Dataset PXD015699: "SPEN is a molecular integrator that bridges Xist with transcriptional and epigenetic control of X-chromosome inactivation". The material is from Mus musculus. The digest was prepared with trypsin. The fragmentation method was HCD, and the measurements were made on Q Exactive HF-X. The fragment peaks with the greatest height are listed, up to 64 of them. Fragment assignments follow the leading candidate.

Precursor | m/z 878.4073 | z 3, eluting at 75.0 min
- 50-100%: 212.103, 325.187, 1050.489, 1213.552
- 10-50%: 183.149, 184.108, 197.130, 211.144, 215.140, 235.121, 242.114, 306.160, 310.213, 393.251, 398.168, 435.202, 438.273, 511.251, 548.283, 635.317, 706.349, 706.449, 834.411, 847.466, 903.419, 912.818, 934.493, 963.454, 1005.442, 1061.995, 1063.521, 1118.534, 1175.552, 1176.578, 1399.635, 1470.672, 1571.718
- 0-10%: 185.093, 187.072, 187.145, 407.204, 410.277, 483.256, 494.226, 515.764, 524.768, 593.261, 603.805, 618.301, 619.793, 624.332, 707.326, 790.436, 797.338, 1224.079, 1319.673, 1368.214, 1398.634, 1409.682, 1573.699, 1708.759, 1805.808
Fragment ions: 306.16 [y2] | 435.20 [y3] | 548.28 [y4] | 635.32 [y5] | 706.35 [y6] | 834.41 [y7] | 963.45 [y8] | 1050.49 [y9] | 1213.55 [y10] | 1399.64 [y11] | 1470.67 [y12] | 1571.72 [y13] | 1708.76 [y14] | 1805.81 [y15] | 903.42 [y15²⁺] | 1005.44 [y17²⁺] | 1062.00 [y18²⁺] | 1118.53 [y19²⁺] | 1175.55 [y20²⁺] | 1224.08 [y21²⁺] | 187.07 [b2] | 398.17 [b4] | 511.25 [b5] | 624.33 [b6] | 618.30 [y5-NH3] | 494.23 [b5-NH3] | 483.26 [a5] | 184.11 [PN-CO internal] | 212.10 [PN internal] | 235.12 [PH internal] | 325.19 [PNL internal] | 407.20 [PHTA internal] | 438.27 [PNLI internal]
Matches:
  DAPNLICTPHTAWYSEQASLEMR	0.99
Modified residues: none
Bond coverage: 19 of 22
Protein's organism: Mus musculus
Precursor neutral mass: 2632.200 Da